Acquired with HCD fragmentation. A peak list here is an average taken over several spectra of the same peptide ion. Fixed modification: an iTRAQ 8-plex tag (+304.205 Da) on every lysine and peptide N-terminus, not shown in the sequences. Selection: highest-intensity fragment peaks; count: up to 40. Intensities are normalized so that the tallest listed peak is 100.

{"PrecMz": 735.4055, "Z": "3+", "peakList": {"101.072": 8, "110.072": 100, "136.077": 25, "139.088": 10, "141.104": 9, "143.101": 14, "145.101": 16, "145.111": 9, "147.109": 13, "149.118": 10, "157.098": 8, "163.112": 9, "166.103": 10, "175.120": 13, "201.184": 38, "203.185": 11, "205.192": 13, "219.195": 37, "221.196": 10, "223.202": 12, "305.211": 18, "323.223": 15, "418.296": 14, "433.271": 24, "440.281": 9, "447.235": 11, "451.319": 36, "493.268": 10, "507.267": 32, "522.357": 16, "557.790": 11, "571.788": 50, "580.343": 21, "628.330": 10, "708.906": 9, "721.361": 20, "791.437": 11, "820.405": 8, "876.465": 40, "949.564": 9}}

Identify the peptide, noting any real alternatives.
IDDIDHEIADLQAK
Match probability: 0.99

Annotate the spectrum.
- y1, 451.319
- y2, 522.357
- y6, 949.564
- b1, 418.296
- b5, 876.465
- b6^2, 507.267
- b7^2, 571.788
- b8^2, 628.330
- b10^2, 721.361
- immonium Q, 101.072
- immonium H, 110.072
- tag ion, 305.211

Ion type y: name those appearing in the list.
y1, y2 and y6.